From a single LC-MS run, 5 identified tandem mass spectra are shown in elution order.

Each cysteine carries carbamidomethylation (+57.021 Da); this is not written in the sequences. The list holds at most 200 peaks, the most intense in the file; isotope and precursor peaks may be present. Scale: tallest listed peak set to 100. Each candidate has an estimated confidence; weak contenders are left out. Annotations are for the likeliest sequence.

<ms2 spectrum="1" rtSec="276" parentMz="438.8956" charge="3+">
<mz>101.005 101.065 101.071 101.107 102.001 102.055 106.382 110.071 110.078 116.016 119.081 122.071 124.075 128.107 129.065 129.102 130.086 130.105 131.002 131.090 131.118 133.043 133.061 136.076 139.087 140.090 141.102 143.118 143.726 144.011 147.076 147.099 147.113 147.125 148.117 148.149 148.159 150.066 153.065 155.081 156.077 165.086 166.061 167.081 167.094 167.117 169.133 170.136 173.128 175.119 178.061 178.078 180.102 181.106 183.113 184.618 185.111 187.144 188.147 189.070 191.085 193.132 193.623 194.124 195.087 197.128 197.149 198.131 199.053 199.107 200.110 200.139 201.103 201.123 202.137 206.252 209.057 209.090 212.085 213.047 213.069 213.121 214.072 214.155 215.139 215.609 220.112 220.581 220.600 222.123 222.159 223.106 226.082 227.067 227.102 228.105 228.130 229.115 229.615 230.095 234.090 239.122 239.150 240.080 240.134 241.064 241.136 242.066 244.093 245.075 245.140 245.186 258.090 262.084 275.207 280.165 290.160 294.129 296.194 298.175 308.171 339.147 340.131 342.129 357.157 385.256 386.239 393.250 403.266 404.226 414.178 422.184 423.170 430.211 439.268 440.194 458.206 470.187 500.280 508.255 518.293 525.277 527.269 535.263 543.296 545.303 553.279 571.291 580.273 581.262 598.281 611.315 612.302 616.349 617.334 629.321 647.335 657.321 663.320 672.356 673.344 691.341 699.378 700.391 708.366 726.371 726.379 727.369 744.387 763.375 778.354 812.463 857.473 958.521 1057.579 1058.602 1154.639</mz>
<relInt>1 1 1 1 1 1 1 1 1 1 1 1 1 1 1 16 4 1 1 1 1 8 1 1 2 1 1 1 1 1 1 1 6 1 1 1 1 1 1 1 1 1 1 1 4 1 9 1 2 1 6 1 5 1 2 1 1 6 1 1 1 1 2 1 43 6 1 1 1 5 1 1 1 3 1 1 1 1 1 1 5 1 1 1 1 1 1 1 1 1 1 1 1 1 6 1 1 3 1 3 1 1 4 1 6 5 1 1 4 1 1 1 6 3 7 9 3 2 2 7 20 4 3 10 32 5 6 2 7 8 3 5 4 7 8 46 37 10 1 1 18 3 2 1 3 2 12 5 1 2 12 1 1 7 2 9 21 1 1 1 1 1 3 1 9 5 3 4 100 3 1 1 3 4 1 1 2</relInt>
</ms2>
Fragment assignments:
147.11: y1 +K
275.21: y2 +K
403.27: y3 +Q
202.14: y3 2+
518.29: y4 +D
647.34: y5 +E
744.39: y6 +P
857.47: y7 +I
958.52: y8 +T
1057.58: y9 +V
1154.64: y10 +P
258.09: b2 +CP
357.16: b3 +V
458.21: b4 +T
571.29: b5 +I
129.10: y1-H2O
130.09: y1-NH3
385.26: y3-H2O
386.24: y3-NH3
193.62: y3-NH3 2+
500.28: y4-H2O
629.32: y5-H2O
726.38: y6-H2O
240.08: b2-H2O
339.15: b3-H2O
553.28: b5-H2O
133.04: a1
230.10: a2
430.21: a4
543.30: a5
169.13: int(PV-CO)
173.13: int(VT-CO)
183.11: int(VT-H2O)
187.14: int(TI-CO)
197.13: int(PV)
199.11: int(PE-CO)
201.12: int(VT)
209.09: int(PE-H2O)
215.14: int(TI)
227.07: int(ED-H2O)
227.10: int(PE)
244.09: int(DQ)
245.08: int(ED)
280.17: int(PVT-H2O)
298.18: int(PVT)
342.13: int(PED)
470.19: int(PEDQ)
598.28: int(PEDQK)
101.07: Q immonium
101.11: K immonium
102.06: E immonium
130.11: y1-H2O 13C
131.09: y1-NH3 13C
148.12: y1 13C
170.14: int(PV-CO) 13C
188.15: int(TI-CO) 13C
194.12: y3-NH3 2+ 13C
198.13: int(PV) 13C
200.11: int(PE-CO) 13C
228.11: int(PE) 13C
Best hit: CPVTIPEDQKK (prob. 99%)
Precursor mass error: +0.0 ppm; Share of listed intensity explained: 61%; Bonds covered: 10 of 10

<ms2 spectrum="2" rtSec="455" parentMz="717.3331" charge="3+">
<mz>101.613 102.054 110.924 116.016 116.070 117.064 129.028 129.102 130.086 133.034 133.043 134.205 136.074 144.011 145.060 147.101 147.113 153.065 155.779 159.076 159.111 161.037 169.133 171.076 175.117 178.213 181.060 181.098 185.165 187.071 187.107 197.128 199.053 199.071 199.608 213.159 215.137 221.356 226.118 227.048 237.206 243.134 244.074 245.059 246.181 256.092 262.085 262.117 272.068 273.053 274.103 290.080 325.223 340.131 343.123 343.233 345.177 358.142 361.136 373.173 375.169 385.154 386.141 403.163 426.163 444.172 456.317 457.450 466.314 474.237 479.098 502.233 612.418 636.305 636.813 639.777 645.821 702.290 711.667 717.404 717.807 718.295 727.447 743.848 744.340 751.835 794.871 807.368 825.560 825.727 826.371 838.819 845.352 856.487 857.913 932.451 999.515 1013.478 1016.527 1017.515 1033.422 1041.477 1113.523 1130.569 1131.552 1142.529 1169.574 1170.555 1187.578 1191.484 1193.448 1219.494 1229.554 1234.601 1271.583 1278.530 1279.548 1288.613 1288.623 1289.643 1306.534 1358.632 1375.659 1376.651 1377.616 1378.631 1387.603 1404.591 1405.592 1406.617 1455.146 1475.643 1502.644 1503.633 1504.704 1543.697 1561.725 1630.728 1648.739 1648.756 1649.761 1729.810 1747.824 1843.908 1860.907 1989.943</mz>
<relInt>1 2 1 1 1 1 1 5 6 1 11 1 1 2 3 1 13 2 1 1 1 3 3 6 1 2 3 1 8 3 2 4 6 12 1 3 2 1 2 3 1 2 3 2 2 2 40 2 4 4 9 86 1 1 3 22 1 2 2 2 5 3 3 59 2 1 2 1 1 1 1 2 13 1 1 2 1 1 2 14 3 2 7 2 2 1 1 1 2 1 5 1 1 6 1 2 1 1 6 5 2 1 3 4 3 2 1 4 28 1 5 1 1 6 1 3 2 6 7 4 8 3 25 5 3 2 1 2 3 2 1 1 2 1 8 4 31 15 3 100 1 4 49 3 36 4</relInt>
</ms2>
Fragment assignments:
147.11: y1 +K
246.18: y2 +V
343.23: y3 +P
456.32: y4 +L
612.42: y5 +R
727.45: y6 +D
856.49: y7 +E
1130.57: y9 +NC
1187.58: y10 +G
1288.62: y11 +T
1375.66: y12 +S
1504.70: y13 +E
1561.73: y14 +G
1648.76: y15 +S
1747.82: y16 +V
1860.91: y17 +L
1989.94: y18 +E
290.08: b2 +CE
403.16: b3 +L
502.23: b4 +V
129.10: y1-H2O
130.09: y1-NH3
325.22: y3-H2O
1113.52: y9-NH3
1169.57: y10-H2O
1170.56: y10-NH3
636.31: y11-NH3 2+
1358.63: y12-NH3
743.85: y13-H2O 2+
744.34: y13-NH3 2+
1729.81: y16-H2O
272.07: b2-H2O
385.15: b3-H2O
133.04: a1
262.09: a2
375.17: a3
474.24: a4
117.06: int(SG-CO)
145.06: int(SG)
159.08: int(TG)
159.11: int(VS-CO)
169.13: int(PV-CO)
185.17: int(LV-CO)
187.07: int(GE)
187.11: int(VS)
197.13: int(PV)
213.16: int(LV)
215.14: int(EL-CO)
243.13: int(EL)
256.09: int(SGE-H2O)
274.10: int(SGE)
361.14: int(SGES)
373.17: int(VSGE)
466.31: int(RLPV)
102.05: E immonium
1376.65: y12 13C
1649.76: y15 13C
Best hit: CELVSGESTGNCEDRLPVK (prob. 99%)
Precursor mass error: -0.2 ppm; Share of listed intensity explained: 75%; Bonds covered: 17 of 18

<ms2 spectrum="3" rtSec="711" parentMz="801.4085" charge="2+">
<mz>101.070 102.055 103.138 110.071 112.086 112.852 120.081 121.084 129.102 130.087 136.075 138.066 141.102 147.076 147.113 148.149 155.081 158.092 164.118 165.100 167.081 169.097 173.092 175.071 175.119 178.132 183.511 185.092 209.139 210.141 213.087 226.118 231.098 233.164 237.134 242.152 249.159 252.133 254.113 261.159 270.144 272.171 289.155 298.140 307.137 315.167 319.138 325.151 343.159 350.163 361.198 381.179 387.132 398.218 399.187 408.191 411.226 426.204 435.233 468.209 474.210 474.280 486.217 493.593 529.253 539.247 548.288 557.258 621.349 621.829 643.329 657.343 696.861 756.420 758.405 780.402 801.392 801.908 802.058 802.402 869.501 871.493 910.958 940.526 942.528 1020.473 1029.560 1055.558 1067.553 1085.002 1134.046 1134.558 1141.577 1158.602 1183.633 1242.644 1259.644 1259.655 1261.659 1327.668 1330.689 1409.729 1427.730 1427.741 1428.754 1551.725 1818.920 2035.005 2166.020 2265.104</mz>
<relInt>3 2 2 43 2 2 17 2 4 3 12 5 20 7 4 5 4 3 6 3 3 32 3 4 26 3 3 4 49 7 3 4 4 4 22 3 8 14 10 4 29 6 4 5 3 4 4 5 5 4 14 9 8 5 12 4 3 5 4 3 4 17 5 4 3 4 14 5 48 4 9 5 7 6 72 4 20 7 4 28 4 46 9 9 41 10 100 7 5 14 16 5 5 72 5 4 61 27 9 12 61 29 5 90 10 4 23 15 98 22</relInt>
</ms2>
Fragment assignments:
175.12: y1 +R
361.20: y2 +W
474.28: y3 +L
621.35: y4 +F
758.41: y5 +H
871.49: y6 +L
942.53: y7 +A
1029.56: y8 +S
1158.60: y9 +E
1259.66: y10 +T
1330.69: y11 +A
1427.74: y12 +P
175.07: b2 +SS
343.16: b4 +PA
158.09: y1-NH3
1141.58: y9-NH3
1409.73: y12-H2O
254.11: b3-H2O
325.15: b4-H2O
147.08: a2
315.17: a4
141.10: int(PA-CO)
155.08: int(AT-H2O)
167.08: int(SP-H2O)
169.10: int(PA)
173.09: int(AT)
185.09: int(SP)
213.09: int(TE-H2O)
231.10: int(TE)
233.16: int(FL-CO)
252.13: int(PAT-H2O)
261.16: int(FL)
270.14: int(PAT)
398.22: int(LHF)
399.19: int(PATE)
486.22: int(PATES)
557.26: int(PATESA)
102.06: E immonium
110.07: H immonium
112.09: R-NH3 immonium
120.08: F immonium
121.08: F immonium 13C
1428.75: y12 13C
Best hit: SSPATESALHFLWR (prob. 99%)
Precursor mass error: +1.7 ppm; Share of listed intensity explained: 58%; Bonds covered: 12 of 13

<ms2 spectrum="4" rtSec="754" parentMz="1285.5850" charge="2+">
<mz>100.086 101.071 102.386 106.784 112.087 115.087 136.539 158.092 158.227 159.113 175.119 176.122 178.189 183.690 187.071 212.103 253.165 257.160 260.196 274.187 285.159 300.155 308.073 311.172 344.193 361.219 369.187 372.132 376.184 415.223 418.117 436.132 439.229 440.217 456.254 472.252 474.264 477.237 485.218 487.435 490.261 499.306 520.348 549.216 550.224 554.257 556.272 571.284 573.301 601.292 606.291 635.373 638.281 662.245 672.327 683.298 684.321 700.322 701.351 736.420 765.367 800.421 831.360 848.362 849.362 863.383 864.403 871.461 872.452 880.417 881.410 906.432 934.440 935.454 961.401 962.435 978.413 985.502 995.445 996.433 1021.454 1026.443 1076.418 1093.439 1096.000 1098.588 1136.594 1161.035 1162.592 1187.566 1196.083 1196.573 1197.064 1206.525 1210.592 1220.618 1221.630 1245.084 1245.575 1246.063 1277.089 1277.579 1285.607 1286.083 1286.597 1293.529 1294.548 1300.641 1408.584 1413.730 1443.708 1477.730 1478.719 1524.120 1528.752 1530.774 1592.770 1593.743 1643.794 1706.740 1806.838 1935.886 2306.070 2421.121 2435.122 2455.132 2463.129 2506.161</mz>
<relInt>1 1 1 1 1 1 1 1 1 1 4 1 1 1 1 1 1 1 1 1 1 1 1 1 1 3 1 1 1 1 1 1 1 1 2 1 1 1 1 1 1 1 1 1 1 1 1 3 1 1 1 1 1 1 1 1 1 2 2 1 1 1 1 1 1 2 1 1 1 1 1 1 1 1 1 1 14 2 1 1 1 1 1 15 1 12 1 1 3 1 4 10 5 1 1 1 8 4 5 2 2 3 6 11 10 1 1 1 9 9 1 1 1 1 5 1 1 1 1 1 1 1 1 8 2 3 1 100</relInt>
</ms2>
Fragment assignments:
175.12: y1 +R
274.19: y2 +V
361.22: y3 +S
490.26: y4 +E
935.45: y8
1162.59: y10 +LN
1477.73: y13 +LSD
1592.77: y14 +D
2455.13: y21
187.07: b2 +DA
300.16: b3 +L
456.25: b4 +R
571.28: b5 +D
700.32: b6 +E
863.38: b7 +Y
978.41: b8 +D
1093.44: b9 +D
1206.53: b10 +L
1408.58: b12 +SD
1706.74: b15 +LNA
158.09: y1-NH3
257.16: y2-NH3
344.19: y3-NH3
472.25: y4-H2O
573.30: y5-CH4SO
800.42: y7-CH4SO
871.46: y8-CH4SO
985.50: y9-CH4SO
1098.59: y10-CH4SO
1300.64: y12-CH4SO
1413.73: y13-CH4SO
1528.75: y14-CH4SO
1806.84: y16-CH4SO
1935.89: y17-CH4SO
439.23: b4-NH3
554.26: b5-NH3
683.30: b6-NH3
1076.42: b9-NH3
638.28: b11-H2O 2+
672.33: a6
101.07: Q immonium
112.09: R-NH3 immonium
176.12: y1 13C
Best hit: DALRDEYDDLSDLNAVQM[Oxidation]ESVR (prob. 99%)
Precursor mass error: -1.9 ppm; Share of listed intensity explained: 33%; Bonds covered: 17 of 21

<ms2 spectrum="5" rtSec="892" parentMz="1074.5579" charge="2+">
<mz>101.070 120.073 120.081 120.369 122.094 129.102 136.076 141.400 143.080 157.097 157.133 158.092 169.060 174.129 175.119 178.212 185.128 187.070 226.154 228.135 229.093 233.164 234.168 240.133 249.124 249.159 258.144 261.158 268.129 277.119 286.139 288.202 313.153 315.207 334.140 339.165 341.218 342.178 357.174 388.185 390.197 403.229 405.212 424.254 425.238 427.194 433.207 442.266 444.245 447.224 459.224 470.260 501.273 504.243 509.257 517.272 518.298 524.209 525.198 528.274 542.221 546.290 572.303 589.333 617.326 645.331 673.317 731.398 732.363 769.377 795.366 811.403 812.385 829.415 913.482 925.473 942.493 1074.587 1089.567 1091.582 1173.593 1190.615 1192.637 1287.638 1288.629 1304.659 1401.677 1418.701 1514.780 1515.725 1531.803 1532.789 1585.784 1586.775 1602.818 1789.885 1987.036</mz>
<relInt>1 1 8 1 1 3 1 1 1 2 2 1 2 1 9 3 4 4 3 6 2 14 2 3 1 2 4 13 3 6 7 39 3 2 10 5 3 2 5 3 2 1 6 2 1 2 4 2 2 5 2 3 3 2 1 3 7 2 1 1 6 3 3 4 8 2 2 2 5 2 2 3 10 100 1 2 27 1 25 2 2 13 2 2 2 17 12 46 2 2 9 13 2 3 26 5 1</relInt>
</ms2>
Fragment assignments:
175.12: y1 +R
288.20: y2 +L
403.23: y3 +D
517.27: y4 +N
645.33: y5 +Q
732.36: y6 +S
829.42: y7 +P
942.49: y8 +L
1089.57: y9 +F
1190.62: y10 +T
1304.66: y11 +N
1418.70: y12 +N
1602.82: y14 +AI
261.16: b2 +LF
390.20: b3 +E
447.22: b4 +G
546.29: b5 +V
617.33: b6 +A
158.09: y1-NH3
811.40: y7-H2O
812.39: y7-NH3
925.47: y8-NH3
1173.59: y10-NH3
1287.64: y11-NH3
1401.68: y12-NH3
1585.78: y14-NH3
528.27: b5-H2O
233.16: a2
518.30: a5
589.33: a6
129.10: int(GV-CO)
157.10: int(GV)
157.13: int(AI-CO)
169.06: int(EG-H2O)
185.13: int(AI)
187.07: int(EG)
228.14: int(IN)
229.09: int(NN)
249.12: int(TF)
268.13: int(EGV-H2O)
277.12: int(FE)
286.14: int(EGV)
313.15: int(PSQ)
334.14: int(FEG)
341.22: int(GVAI)
342.18: int(INN)
357.17: int(EGVA)
427.19: int(PSQN)
433.21: int(FEGV)
542.22: int(PSQND)
101.07: Q immonium
120.08: F immonium
234.17: a2 13C
1586.78: y14-NH3 13C
Best hit: LFEGVAINNTFLPSQNDLR (prob. 99%)
Precursor mass error: +0.1 ppm; Share of listed intensity explained: 81%; Bonds covered: 17 of 18

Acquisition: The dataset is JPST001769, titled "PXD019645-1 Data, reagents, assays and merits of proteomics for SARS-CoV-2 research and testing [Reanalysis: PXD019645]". The proteins underwent trypsin digestion. The data come from Orbitrap Fusion Lumos.